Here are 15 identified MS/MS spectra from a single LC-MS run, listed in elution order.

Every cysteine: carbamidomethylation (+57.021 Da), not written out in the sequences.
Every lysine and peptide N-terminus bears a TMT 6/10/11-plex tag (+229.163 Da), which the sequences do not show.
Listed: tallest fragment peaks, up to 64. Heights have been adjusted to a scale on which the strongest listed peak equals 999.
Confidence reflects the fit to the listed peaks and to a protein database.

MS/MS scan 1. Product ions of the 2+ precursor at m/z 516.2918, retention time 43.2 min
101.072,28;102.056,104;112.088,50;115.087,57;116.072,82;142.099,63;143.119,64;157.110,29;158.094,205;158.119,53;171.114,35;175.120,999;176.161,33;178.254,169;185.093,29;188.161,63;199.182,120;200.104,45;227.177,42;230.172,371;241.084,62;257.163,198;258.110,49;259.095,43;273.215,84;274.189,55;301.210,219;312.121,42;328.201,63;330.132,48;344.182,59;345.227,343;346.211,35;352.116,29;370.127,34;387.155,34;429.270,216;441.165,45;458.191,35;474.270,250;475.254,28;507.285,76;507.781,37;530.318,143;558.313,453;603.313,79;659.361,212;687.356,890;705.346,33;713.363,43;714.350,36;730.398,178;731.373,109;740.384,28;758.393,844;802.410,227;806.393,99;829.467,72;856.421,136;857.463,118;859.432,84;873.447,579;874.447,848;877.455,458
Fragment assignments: 175.120 = y1; 687.356 = b4; 758.393 = b5; 558.313 = b3; 230.172 = intact tag; 345.227 = y3; 474.270 = y4; 301.210 = b1; 429.270 = b2; 659.361 = a4; 158.094 = y1-NH3; 257.163 = y2-NH3; 730.398 = a5; 530.318 = a3; 857.463 = b6; 731.373 = y6; 102.056 = immonium E; 273.215 = a1; 603.313 = y5; 507.285 = p-H2O++; 829.467 = a6; 143.119 = int. AV-CO; 328.201 = y3-NH3; 241.084 = int. EE-H2O; 274.189 = y2; 112.088 = immonium R-NH3; 258.110 = int. QE; 330.132 = int. EEA; 259.095 = int. EE; 713.363 = y6-H2O; 312.121 = int. EEA-H2O; 507.781 = p-NH3++; 714.350 = y6-NH3; 458.191 = int. QEEA; 171.114 = int. AV; 387.155 = int. QEE; 157.110 = y1-H2O; 740.384 = b5-H2O; 101.072 = immonium Q
Top candidate: AQEEAVR
Reliability: very strong
Elemental formula: C40[13C]4H75N12[15N]O15
Precursor mass error: +7.8 ppm
Matched intensity: 67%
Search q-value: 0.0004
Protein's organism: Desulfitobacterium hafniense
Stretches of unproven order: none

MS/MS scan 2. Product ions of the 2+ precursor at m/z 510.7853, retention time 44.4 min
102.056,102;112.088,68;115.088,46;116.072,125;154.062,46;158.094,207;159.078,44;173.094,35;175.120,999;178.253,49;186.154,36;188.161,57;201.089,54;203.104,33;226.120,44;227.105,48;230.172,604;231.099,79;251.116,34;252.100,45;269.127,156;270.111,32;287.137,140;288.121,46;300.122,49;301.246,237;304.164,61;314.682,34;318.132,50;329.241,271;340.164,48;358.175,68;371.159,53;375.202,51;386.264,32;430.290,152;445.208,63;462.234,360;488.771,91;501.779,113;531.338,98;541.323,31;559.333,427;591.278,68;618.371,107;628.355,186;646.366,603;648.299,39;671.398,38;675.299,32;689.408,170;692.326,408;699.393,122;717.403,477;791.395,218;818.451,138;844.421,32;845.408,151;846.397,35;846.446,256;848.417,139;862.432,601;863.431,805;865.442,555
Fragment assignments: 175.120 = y1; 230.172 = intact tag; 646.366 = b4; 717.403 = b5; 559.333 = b3; 692.326 = y6; 462.234 = y4; 329.241 = b1; 846.446 = b6; 301.246 = a1; 158.094 = y1-NH3; 628.355 = b4-H2O; 689.408 = a5; 430.290 = b2; 287.137 = y2-NH3; 818.451 = a6; 699.393 = b5-H2O; 501.779 = p-H2O++; 618.371 = a4; 102.056 = immonium E; 531.338 = a3; 231.099 = int. TE; 112.088 = immonium R-NH3; 591.278 = y5; 358.175 = y3-NH3; 445.208 = y4-NH3; 304.164 = y2; 201.089 = int. AE; 375.202 = y3; 318.132 = int. TES; 300.122 = int. TES-H2O; 288.121 = int. ESA; 159.078 = int. SA; 173.094 = int. AE-CO; 203.104 = int. TE-CO; 270.111 = int. ESA-H2O; 675.299 = y6-NH3; 541.323 = b3-H2O
Top candidate: VTESAER
Reliability: very strong
Elemental formula: C39[13C]4H74N11[15N]O16
Precursor mass error: +10.8 ppm
Matched intensity: 66%
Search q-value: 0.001
Protein's organism: Desulfitobacterium hafniense
Stretches of unproven order: none

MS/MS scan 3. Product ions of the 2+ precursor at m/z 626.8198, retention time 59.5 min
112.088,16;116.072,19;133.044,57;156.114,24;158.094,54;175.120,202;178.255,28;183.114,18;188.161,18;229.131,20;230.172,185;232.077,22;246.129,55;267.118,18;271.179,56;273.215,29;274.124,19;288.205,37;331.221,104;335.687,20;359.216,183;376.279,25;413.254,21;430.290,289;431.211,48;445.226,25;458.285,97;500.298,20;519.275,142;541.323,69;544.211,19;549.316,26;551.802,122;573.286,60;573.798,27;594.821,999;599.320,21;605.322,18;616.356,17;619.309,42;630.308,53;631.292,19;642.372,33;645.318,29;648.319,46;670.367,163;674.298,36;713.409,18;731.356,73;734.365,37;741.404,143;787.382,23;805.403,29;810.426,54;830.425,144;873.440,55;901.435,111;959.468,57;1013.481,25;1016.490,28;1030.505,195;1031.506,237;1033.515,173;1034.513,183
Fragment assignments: 594.821 = p-CH4SO++; 430.290 = a2; 175.120 = y1; 230.172 = intact tag; 359.216 = b1; 670.367 = b4-CH4SO; 830.425 = y7-CH4SO; 741.404 = b5-CH4SO; 519.275 = y4; 901.435 = b6-CH4SO; 331.221 = a1; 458.285 = b2; 731.356 = y6-CH4SO; 541.323 = b3-CH4SO; 133.044 = immonium C(cam); 271.179 = y2-NH3; 158.094 = y1-NH3; 630.308 = y5-H2O; 431.211 = y3-NH3; 648.319 = y5; 734.365 = b4; 288.205 = y2; 805.403 = b5; 631.292 = y5-NH3; 605.322 = b3; 112.088 = immonium R-NH3
Top candidate: EVM(+15.99)EACLR
Reliability: very strong
Elemental formula: C48[13C]4H90N13[15N]O17S2
Precursor mass error: +7.7 ppm
Matched intensity: 64%
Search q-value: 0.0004
Protein's organism: Desulfitobacterium hafniense
Stretches of unproven order: none

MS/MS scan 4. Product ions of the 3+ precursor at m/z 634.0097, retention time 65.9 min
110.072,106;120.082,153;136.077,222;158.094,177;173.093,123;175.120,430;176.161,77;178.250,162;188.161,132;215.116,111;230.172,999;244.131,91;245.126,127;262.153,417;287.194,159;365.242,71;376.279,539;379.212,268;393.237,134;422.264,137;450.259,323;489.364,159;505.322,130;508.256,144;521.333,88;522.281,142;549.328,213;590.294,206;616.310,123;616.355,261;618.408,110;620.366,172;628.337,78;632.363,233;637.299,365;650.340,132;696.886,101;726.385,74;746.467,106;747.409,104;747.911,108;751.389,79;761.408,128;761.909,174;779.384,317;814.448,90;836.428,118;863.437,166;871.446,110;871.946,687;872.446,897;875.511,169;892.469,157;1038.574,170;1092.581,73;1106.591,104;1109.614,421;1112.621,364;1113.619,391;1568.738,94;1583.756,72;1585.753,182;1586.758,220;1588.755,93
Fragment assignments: 230.172 = intact tag; 175.120 = y1; 637.299 = y5; 450.259 = b2; 379.212 = y3; 632.363 = b8++; 136.077 = immonium Y; 549.328 = b3; 158.094 = y1-NH3; 761.909 = b10++ 13C; 620.366 = b4; 287.194 = b1; 120.082 = immonium F; 508.256 = y4; 422.264 = a2; 761.408 = b10++; 215.116 = y2-NH3; 696.886 = b9++; 521.333 = a3; 628.337 = p-NH3+++
Top candidate: GYVANGKDEEFGR
Reliability: very strong
Elemental formula: C78[13C]8H132N20[15N]2O26
Precursor mass error: +9.5 ppm
Matched intensity: 35%
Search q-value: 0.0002
Protein's organism: Desulfitobacterium hafniense
Stretches of unproven order: N5-D8, F11-G12

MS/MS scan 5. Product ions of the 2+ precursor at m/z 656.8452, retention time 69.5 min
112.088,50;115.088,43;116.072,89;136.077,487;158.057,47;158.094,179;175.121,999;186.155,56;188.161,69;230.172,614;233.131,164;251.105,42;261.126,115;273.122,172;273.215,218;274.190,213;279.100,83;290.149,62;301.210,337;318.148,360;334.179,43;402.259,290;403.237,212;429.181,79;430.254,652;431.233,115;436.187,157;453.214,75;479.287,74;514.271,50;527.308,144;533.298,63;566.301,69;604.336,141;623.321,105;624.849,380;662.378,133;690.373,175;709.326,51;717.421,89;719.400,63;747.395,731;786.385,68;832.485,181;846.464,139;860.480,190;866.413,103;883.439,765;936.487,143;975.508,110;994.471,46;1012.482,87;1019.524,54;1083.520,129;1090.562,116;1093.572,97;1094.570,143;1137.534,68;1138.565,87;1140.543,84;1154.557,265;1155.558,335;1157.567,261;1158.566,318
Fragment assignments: 175.121 = y1; 883.439 = y7; 747.395 = b5; 430.254 = b2; 230.172 = intact tag; 136.077 = immonium Y; 318.148 = int. PYG; 301.210 = b1; 402.259 = a2; 273.215 = a1; 860.480 = b6; 832.485 = a6; 158.094 = y1-NH3; 690.373 = b4; 273.122 = y2-NH3; 233.131 = int. PY-CO; 436.187 = y3-NH3; 527.308 = b3; 662.378 = a4; 431.233 = int. PYGI; 261.126 = int. PY; 623.321 = y5; 866.413 = y7-NH3; 1138.565 = b8; 1012.482 = y8; 279.100 = int. YD; 453.214 = y3; 566.301 = y4; 786.385 = y6; 719.400 = a5; 290.149 = y2; 709.326 = int. PYGIYD; 112.088 = immonium R-NH3; 994.471 = y8-H2O; 334.179 = int. YGI; 251.105 = int. YD-CO
Top candidate: AEPYGIYDR
Reliability: very strong
Elemental formula: C57[13C]4H90N13[15N]O18
Precursor mass error: +7.3 ppm
Matched intensity: 68%
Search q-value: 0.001
Protein's organism: Desulfitobacterium hafniense
Stretches of unproven order: none

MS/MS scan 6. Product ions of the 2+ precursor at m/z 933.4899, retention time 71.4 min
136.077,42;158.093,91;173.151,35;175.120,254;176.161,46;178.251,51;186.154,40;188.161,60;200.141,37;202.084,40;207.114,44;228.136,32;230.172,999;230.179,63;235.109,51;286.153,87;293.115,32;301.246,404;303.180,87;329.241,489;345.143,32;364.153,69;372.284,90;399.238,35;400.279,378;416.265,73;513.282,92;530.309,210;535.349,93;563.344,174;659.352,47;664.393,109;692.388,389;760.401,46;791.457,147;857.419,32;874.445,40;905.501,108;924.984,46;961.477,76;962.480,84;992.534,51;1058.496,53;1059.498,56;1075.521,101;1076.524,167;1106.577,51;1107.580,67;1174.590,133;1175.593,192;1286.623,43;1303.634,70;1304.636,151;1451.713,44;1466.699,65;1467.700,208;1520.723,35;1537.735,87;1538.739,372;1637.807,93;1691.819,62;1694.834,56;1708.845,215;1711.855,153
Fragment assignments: 230.172 = intact tag; 329.241 = b1; 301.246 = a1; 692.388 = b4; 400.279 = b2; 175.120 = y1; 530.309 = y5; 1175.593 = y11 13C; 563.344 = b3; 791.457 = b5; 1174.590 = y11; 664.393 = a4; 905.501 = b6; 1075.521 = y10; 535.349 = a3; 513.282 = y5-NH3; 158.093 = y1-NH3; 372.284 = a2; 303.180 = y3; 1537.735 = y14; 286.153 = y3-NH3; 962.480 = y9 13C; 961.477 = y9; 416.265 = y4; 1303.634 = y12; 364.153 = int. AYE; 1107.580 = b8 13C; 1466.699 = y13; 1059.498 = y10-NH3 13C; 1058.496 = y10-NH3; 992.534 = b7; 1106.577 = b8; 235.109 = int. AY; 659.352 = y6; 924.984 = p-NH3++; 760.401 = y7; 207.114 = int. AY-CO; 136.077 = immonium Y; 874.445 = y8; 202.084 = int. NS; 200.141 = int. NI-CO; 1520.723 = y14-NH3; 399.238 = y4-NH3; 345.143 = int. NTE; 228.136 = int. NI; 857.419 = y8-NH3; 293.115 = int. YE
Top candidate: VAYEVNSNTENIGAR
Reliability: very strong
Elemental formula: C76[13C]4H129N22[15N]O28
Precursor mass error: +9.1 ppm
Matched intensity: 76%
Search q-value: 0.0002
Protein's organism: Desulfitobacterium hafniense
Stretches of unproven order: G13-A14

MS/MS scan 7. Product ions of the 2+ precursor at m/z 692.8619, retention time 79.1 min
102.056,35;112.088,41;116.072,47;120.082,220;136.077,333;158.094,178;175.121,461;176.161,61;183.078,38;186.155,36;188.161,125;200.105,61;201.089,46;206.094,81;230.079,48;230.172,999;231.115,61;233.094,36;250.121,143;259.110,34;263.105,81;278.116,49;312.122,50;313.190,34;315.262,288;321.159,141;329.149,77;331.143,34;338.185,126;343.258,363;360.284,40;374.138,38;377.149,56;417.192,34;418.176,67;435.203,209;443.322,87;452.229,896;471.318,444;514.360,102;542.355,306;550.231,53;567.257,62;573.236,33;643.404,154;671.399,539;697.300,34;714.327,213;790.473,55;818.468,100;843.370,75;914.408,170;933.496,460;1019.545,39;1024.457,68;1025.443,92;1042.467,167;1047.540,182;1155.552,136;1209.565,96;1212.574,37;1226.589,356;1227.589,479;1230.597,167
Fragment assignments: 230.172 = intact tag; 452.229 = y3; 671.399 = b4; 175.121 = y1; 933.496 = b6; 471.318 = b2; 343.258 = b1; 136.077 = immonium Y; 542.355 = b3; 315.262 = a1; 120.082 = immonium F; 714.327 = y5; 435.203 = y3-NH3; 1047.540 = b7; 158.094 = y1-NH3; 914.408 = y7; 1042.467 = y8; 643.404 = a4; 250.121 = int. NY-CO; 321.159 = y2-NH3; 338.185 = y2; 514.360 = a3; 818.468 = b5; 1025.443 = y8-NH3; 443.322 = a2; 263.105 = int. FD; 329.149 = int. QAE; 843.370 = y6; 1024.457 = y8-H2O; 567.257 = y4; 200.105 = int. QA; 377.149 = int. FDN; 790.473 = a5; 550.231 = y4-NH3; 278.116 = int. NY; 230.079 = int. DN; 201.089 = int. AE; 112.088 = immonium R-NH3; 1019.545 = a7; 183.078 = int. AE-H2O; 102.056 = immonium E; 697.300 = y5-NH3
Top candidate: LQAEFDNYR
Reliability: very strong
Elemental formula: C59[13C]4H94N15[15N]O19
Precursor mass error: +7.7 ppm
Matched intensity: 80%
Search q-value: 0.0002
Protein's organism: Desulfitobacterium hafniense
Stretches of unproven order: none

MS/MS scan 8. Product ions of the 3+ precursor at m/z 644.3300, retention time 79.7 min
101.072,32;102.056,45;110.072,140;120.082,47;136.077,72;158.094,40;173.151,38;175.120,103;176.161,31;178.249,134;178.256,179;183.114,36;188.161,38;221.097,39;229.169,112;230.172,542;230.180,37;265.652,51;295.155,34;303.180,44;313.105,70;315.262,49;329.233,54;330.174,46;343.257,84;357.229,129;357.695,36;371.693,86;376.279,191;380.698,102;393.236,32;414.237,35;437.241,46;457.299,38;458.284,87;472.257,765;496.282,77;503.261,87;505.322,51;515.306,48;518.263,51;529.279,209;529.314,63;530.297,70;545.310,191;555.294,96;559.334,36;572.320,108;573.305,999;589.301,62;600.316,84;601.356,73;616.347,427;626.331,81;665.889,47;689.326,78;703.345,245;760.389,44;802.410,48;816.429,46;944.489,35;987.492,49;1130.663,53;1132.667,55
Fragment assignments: 230.172 = intact tag; 703.345 = b4; 175.120 = y1; 503.261 = y4; 689.326 = y6; 589.301 = b3; 518.263 = b2; 987.492 = y9; 802.410 = y7; 816.429 = b5; 102.056 = immonium E; 303.180 = y2; 158.094 = y1-NH3; 944.489 = b6; 101.072 = immonium Q
Top candidate: QCANLQNAIADAEQR
Reliability: strong
Elemental formula: C75[13C]4H132N25[15N]O28S
Precursor mass error: +7.9 ppm
Matched intensity: 21%
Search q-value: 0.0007
Protein's organism: Homo sapiens
Stretches of unproven order: Q1-C2, N7-A8, A10-D11, A12-E13

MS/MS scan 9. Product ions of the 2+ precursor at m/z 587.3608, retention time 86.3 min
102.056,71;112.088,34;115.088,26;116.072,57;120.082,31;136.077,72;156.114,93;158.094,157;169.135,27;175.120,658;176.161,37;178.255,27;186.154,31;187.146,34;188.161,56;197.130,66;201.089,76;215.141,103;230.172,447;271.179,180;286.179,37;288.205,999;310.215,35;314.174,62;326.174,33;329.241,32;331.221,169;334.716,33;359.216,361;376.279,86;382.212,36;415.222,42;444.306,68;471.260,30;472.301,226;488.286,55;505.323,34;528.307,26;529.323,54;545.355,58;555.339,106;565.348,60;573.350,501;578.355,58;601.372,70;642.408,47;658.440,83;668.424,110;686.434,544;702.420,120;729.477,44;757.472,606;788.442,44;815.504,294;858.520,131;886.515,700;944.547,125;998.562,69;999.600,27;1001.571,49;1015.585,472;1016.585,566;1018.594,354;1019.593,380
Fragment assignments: 288.205 = y2; 886.515 = b6; 175.120 = y1; 757.472 = b5; 686.434 = b4; 573.350 = b3; 230.172 = intact tag; 359.216 = b1; 815.504 = y7; 472.301 = b2; 271.179 = y2-NH3; 331.221 = a1; 158.094 = y1-NH3; 858.520 = a6; 702.420 = y6; 668.424 = b4-H2O; 555.339 = b3-H2O; 215.141 = int. LT; 658.440 = a4; 201.089 = int. AE; 102.056 = immonium E; 601.372 = y5; 444.306 = a2; 197.130 = int. LT-H2O; 314.174 = int. LAE; 578.355 = p-H2O++; 545.355 = a3; 488.286 = y4; 729.477 = a5; 415.222 = int. TLAE; 286.179 = int. TLA; 187.146 = int. LT-CO; 112.088 = immonium R-NH3; 471.260 = y4-NH3; 999.600 = b7
Top candidate: ELTLAEIR
Reliability: very strong
Elemental formula: C49[13C]4H93N12[15N]O16
Precursor mass error: +8.7 ppm
Matched intensity: 71%
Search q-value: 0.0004
Protein's organism: Desulfitobacterium hafniense
Stretches of unproven order: none

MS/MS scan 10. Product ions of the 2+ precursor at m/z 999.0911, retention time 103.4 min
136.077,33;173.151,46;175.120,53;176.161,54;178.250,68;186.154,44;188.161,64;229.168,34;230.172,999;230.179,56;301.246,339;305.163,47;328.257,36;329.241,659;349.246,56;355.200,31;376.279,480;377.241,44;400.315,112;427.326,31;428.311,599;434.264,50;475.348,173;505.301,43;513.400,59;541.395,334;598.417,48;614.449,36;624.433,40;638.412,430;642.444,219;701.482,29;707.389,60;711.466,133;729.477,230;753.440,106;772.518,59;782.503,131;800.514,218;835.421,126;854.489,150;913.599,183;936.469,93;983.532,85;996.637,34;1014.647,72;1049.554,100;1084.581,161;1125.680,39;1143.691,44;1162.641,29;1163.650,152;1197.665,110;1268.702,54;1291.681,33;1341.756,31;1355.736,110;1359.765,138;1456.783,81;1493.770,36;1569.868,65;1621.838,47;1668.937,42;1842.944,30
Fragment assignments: 230.172 = intact tag; 329.241 = b1; 428.311 = b2; 376.279 = y1; 638.412 = y3; 301.246 = a1; 541.395 = b3; 729.477 = b5; 642.444 = b4; 800.514 = b6; 913.599 = b7; 475.348 = y2; 1084.581 = y7; 854.489 = y5; 1359.765 = b11; 711.466 = b5-H2O; 782.503 = b6-H2O; 400.315 = a2; 1355.736 = y10; 1197.665 = y8; 753.440 = y4; 983.532 = y6; 1456.783 = y11; 1014.647 = b8; 1569.868 = y12; 772.518 = a6; 513.400 = a3; 1268.702 = y9; 1143.691 = b9; 1668.937 = y13; 624.433 = b4-H2O; 1125.680 = b9-H2O; 614.449 = a4; 996.637 = b8-H2O; 136.077 = immonium Y; 1341.756 = b11-H2O; 701.482 = a5
Top candidate: VVLTSALTETDYVK
Reliability: very strong
Elemental formula: C85[13C]8H155N17[15N]2O28
Precursor mass error: +8.9 ppm
Matched intensity: 82%
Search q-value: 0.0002
Protein's organism: Desulfitobacterium hafniense
Stretches of unproven order: none
Likely interfering peptide: FGATNDTIIEQSGIFR/2 at m/z 999.54, with 175.120 = y1; 434.264 = b2; 505.301 = b3; 707.389 = y6; 835.421 = b6; 936.469 = b7; 1049.554 = b8; 1162.641 = b9; 1163.650 = y10; 1291.681 = b10; 1493.770 = y13; 1621.838 = y15

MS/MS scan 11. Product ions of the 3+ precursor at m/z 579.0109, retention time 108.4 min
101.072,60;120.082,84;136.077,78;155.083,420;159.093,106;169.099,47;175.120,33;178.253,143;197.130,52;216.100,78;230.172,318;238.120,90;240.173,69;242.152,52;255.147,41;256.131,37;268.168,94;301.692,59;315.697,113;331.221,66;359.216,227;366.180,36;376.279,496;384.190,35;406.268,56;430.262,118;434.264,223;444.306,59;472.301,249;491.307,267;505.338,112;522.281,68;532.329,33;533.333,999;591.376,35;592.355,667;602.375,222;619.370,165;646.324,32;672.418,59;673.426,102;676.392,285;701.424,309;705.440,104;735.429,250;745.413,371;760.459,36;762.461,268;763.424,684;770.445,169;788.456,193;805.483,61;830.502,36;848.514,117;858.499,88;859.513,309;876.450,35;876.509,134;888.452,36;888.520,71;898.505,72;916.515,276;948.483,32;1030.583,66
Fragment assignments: 763.424 = b5; 592.355 = y3; 376.279 = y1; 155.083 = int. PG; 745.413 = b5-H2O; 230.172 = intact tag; 859.513 = y6; 676.392 = b4; 762.461 = y5; 491.307 = y2; 735.429 = a5; 472.301 = b2; 359.216 = b1; 619.370 = b3; 876.509 = b6; 430.262 = y6++; 848.514 = a6; 705.440 = y4; 268.168 = int. IPG; 858.499 = b6-H2O; 120.082 = immonium F; 331.221 = a1; 1030.583 = b8; 444.306 = a2; 591.376 = a3
Top candidate: ELFGSIPGITDK
Reliability: very strong
Elemental formula: C74[13C]8H133N15[15N]2O23
Precursor mass error: +8.0 ppm
Matched intensity: 58%
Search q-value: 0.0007
Protein's organism: Desulfitobacterium hafniense
Stretches of unproven order: none

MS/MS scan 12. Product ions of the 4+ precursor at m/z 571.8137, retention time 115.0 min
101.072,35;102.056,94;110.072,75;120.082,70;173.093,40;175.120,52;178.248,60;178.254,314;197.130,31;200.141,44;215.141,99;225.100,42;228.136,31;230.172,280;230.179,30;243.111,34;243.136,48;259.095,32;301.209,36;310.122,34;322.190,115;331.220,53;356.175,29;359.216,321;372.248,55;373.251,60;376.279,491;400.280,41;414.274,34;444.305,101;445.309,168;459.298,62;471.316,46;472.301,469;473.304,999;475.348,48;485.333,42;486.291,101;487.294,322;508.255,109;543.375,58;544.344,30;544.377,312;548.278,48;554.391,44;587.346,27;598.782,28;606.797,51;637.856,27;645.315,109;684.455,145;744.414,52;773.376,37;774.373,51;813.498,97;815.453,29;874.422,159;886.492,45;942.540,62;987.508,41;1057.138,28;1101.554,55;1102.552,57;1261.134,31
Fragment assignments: 472.301 = b2; 359.216 = b1; 230.172 = intact tag; 874.422 = y7; 684.455 = b4; 322.190 = y2; 645.315 = y5; 508.255 = y4; 444.305 = a2; 813.498 = b5; 102.056 = immonium E; 110.072 = immonium H; 120.082 = immonium F; 942.540 = b6; 543.375 = a3; 1102.552 = y9 13C; 1101.554 = y9; 331.220 = a1; 175.120 = y1; 606.797 = y10-NH3++; 987.508 = y8; 773.376 = y6; 101.072 = immonium Q
Top candidate: ELVLEEIQNITQHGEFR
Reliability: very strong
Elemental formula: C98[13C]4H163N26[15N]O32
Precursor mass error: +8.5 ppm
Matched intensity: 39%
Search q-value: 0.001
Protein's organism: Desulfitobacterium hafniense
Stretches of unproven order: V3-L4, I7-Q8, G14-E15

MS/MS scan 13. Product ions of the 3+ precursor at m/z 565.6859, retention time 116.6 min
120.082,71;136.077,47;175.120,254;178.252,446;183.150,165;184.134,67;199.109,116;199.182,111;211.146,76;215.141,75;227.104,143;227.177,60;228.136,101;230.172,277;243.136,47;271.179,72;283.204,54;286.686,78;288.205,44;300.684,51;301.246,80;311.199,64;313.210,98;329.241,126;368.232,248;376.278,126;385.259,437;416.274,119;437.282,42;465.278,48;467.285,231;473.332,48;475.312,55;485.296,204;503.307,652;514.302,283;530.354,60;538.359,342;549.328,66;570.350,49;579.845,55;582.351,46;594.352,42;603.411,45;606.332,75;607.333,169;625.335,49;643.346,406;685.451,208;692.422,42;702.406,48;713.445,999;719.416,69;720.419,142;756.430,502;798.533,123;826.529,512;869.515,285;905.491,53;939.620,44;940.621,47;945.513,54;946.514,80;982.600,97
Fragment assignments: 713.445 = b5; 503.307 = b3; 826.529 = b6; 756.430 = y6; 385.259 = y3; 643.346 = y5; 869.515 = y7; 514.302 = y4; 230.172 = intact tag; 175.120 = y1; 368.232 = y3-NH3; 685.451 = a5; 485.296 = b3-H2O; 183.150 = int. PL-CO; 227.104 = int. EP; 329.241 = b1; 798.533 = a6; 416.274 = b2; 199.109 = int. EP-CO; 199.182 = int. LL-CO; 982.600 = y8; 301.246 = a1; 211.146 = int. PL; 215.141 = int. LE-CO; 271.179 = y2-NH3; 227.177 = int. LL; 475.312 = a3; 625.335 = y5-H2O; 243.136 = int. LE; 940.621 = b7 13C; 582.351 = b4-H2O; 288.205 = y2; 939.620 = b7
Top candidate: VSSPLLILEEPIR
Reliability: very strong
Elemental formula: C75[13C]4H136N17[15N]O22
Precursor mass error: +10.5 ppm
Matched intensity: 70%
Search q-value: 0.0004
Protein's organism: Desulfitobacterium hafniense
Stretches of unproven order: P4-L5

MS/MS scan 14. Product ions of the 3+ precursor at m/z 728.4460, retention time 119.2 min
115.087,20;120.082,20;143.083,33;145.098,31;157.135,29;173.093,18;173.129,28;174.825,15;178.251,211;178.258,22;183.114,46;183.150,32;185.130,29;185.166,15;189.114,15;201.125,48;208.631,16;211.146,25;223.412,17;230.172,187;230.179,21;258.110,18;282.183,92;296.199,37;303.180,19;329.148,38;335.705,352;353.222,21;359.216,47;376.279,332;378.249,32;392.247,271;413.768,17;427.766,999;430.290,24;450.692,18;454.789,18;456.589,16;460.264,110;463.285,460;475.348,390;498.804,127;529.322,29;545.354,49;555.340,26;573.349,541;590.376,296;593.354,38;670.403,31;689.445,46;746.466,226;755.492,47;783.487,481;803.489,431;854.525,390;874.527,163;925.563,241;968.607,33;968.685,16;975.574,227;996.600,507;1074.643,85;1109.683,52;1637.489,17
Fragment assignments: 573.349 = b3; 996.600 = b8; 783.487 = b5; 803.489 = y6; 475.348 = y2; 854.525 = b6; 376.279 = y1; 590.376 = y3; 925.563 = b7; 975.574 = y8; 746.466 = y5; 230.172 = intact tag; 874.527 = y7; 460.264 = b2; 282.183 = int. PLA; 1074.643 = y9; 1109.683 = b9; 545.354 = a3; 201.125 = int. VT; 359.216 = b1; 755.492 = a5; 183.114 = int. VT-H2O; 689.445 = y4; 329.148 = int. GGVD; 968.607 = a8; 143.083 = int. AA; 183.150 = int. LP-CO; 145.098 = int. TA-CO; 670.403 = b4; 157.135 = int. LA-CO; 185.130 = int. LA; 173.129 = int. VT-CO; 555.340 = b3-H2O; 211.146 = int. LP; 353.222 = int. PLAA; 115.087 = int. AA-CO; 173.093 = int. TA
Top candidate: ETLPLAAAIVTAGGVDVK
Reliability: very strong
Elemental formula: C93[13C]8H173N21[15N]2O29
Precursor mass error: +8.4 ppm
Matched intensity: 65%
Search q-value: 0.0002
Protein's organism: Desulfitobacterium hafniense
Stretches of unproven order: none

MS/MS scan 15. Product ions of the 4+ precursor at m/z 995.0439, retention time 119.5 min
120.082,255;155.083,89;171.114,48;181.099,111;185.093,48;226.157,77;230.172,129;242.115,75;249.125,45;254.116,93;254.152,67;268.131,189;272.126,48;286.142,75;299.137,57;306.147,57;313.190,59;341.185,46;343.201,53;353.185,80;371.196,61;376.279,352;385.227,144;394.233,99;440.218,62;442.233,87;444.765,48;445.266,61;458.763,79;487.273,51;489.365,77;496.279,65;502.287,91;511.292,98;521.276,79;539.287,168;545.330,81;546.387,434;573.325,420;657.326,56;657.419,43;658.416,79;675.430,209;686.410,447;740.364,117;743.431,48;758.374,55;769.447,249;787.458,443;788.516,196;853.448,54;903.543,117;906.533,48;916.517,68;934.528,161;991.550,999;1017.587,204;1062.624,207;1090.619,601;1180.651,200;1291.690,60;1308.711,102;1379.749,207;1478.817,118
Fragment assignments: 991.550 = b9; 1090.619 = b10; 686.410 = b6; 787.458 = b7; 546.387 = y3; 573.325 = b5; 376.279 = y1; 120.082 = immonium F; 769.447 = b7-H2O; 675.430 = y4; 1062.624 = a10; 1379.749 = y10; 1017.587 = y7; 1180.651 = y8; 788.516 = y5; 268.131 = int. PTS-H2O; 539.287 = int. PTSPGV; 934.528 = b8; 230.172 = intact tag; 1478.817 = y11; 903.543 = y6; 1308.711 = y9; 254.116 = int. PSS-H2O; 502.287 = b4; 155.083 = int. PG; 442.233 = int. PSSVA; 545.330 = a5; 658.416 = a6; 489.365 = y2; 286.142 = int. PTS; 242.115 = int. SPG; 916.517 = b8-H2O; 254.152 = int. GVP; 440.218 = int. PTSPG; 371.196 = int. VPSS; 445.266 = b3; 1291.690 = y9-NH3; 306.147 = int. TFG; 343.201 = int. QTI; 272.126 = int. PSS; 185.093 = int. SP; 906.533 = a8; 171.114 = int. VA; 341.185 = int. SPGV; 249.125 = int. TF; 657.419 = y4-H2O
Top candidate: AGSGALTFGVPTSPGVPSSVASQTIVAQYNDLEGLK
Reliability: very strong
Elemental formula: C171[13C]8H288N42[15N]2O57
Precursor mass error: +6.7 ppm
Matched intensity: 85%
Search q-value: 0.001
Protein's organism: Desulfitobacterium hafniense
Stretches of unproven order: A1-S3, P11-I25

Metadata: Sample source (organism): Desulfitobacterium hafniense DCB-2. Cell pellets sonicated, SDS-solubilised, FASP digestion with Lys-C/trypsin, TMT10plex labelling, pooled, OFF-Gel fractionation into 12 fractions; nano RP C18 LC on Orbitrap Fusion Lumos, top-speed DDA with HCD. Conditions of this sample: strain: DCB-2; material: cells; extract: OFF-Gel peptide fraction; fraction: 02. Enzyme used for proteolysis: trypsin. Which instrument and fragmentation? Orbitrap Fusion Lumos and HCD.